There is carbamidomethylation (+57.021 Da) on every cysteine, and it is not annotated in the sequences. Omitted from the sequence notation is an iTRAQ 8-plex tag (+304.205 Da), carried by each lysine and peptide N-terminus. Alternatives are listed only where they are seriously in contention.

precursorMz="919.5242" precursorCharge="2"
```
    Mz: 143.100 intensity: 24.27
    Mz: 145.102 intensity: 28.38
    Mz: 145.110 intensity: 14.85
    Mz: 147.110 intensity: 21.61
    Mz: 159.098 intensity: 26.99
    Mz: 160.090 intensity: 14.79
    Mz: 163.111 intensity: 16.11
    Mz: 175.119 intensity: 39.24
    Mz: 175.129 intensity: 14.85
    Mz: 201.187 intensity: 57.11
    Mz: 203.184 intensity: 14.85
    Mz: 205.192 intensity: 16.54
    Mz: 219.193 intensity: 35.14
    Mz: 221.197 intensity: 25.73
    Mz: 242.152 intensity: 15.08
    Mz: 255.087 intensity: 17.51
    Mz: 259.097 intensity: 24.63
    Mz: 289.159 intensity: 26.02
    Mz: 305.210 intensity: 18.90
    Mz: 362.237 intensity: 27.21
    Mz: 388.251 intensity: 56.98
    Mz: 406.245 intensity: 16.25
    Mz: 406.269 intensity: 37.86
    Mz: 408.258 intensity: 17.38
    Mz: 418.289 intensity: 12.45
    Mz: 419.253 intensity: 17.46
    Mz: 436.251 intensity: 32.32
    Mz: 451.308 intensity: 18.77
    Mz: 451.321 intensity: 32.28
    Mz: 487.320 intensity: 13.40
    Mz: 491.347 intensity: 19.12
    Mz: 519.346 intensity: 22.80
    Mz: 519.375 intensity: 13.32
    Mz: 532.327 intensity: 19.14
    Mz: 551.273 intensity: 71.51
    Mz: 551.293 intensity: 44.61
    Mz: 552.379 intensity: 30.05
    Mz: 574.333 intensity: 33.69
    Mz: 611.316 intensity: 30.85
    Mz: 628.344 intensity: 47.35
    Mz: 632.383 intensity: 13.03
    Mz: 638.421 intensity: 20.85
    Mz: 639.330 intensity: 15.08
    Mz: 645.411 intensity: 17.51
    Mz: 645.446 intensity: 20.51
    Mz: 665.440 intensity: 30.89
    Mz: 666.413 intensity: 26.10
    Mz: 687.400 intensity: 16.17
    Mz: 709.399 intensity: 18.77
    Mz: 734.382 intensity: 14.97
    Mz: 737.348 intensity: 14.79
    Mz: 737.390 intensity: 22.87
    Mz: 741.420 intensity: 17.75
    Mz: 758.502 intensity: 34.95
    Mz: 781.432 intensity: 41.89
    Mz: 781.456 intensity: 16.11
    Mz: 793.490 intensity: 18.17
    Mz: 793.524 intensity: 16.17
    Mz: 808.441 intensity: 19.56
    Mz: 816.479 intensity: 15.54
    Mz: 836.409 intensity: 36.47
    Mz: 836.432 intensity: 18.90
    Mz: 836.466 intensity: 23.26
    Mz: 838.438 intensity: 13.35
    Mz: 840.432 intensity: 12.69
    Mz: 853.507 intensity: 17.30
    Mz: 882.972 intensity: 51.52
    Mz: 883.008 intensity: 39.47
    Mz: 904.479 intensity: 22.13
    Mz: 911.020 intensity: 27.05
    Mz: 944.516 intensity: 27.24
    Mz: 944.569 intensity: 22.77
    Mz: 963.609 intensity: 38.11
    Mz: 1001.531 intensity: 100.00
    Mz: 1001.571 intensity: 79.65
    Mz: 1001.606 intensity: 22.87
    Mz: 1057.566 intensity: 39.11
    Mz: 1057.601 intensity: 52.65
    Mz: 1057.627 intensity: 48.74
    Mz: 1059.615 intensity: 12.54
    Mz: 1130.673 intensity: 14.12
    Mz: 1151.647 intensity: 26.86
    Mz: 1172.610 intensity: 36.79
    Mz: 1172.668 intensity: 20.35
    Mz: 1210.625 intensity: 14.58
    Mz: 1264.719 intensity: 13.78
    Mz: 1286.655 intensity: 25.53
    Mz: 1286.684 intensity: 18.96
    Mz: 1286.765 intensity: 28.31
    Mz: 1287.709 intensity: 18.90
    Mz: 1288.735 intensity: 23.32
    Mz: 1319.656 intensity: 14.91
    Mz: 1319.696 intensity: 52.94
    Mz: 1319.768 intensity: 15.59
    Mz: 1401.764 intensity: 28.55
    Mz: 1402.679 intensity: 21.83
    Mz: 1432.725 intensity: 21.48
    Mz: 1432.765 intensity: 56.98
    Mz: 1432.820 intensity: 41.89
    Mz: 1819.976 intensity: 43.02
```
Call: TLFDLQEISAQIR (high, 99%)
Molecular formula: C75[13C]7H136N21[15N]O25; Theoretical neutral mass: 1837.0252 Da; Backbone bonds with an ion: 7 of 12; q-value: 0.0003; Measured neutral mass: 1837.034 Da; Order not shown by the fragments: Q6-I8, S9-I12
Annotated peaks:
175.119 → y1
305.210 → cleaved tag
491.347 → a2
519.346 → b2
574.333 → y5
638.421 → a3
666.413 → b3
781.432 → b4
911.020 → p-NH3++
944.516 → y8
1057.601 → y9
1172.610 → y10
1264.719 → b8
1319.696 → y11
1432.765 → y12

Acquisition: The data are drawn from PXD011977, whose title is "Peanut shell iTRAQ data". Taxonomy: Arachis hypogaea. Conditions of this sample: run type: fraction series; material: shell; extract: high-pH reversed-phase peptide fraction; itraq channels: mixed treatment conditions. Protease for the digest: trypsin. Acquisition instrument: TripleTOF 5600.